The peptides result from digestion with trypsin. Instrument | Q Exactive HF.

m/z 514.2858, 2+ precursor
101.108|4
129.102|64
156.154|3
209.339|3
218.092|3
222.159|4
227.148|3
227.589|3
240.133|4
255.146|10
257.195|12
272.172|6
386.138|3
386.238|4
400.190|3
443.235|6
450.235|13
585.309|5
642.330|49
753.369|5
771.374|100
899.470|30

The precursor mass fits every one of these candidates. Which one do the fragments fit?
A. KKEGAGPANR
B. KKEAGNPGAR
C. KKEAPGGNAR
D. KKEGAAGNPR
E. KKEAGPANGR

Answer: D
Compare the matched b and y ions: 7 for A, 6 for B, 6 for C, 9 for D and 6 for E.

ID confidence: secure
Fragment matches:
272.172  y2
443.235  y4
585.309  y6
642.330  y7
771.374  y8
899.470  y9
450.235  y9(2+)
257.195  b2
386.238  b3
255.146  y2-NH3
753.369  y8-H2O
101.108  a1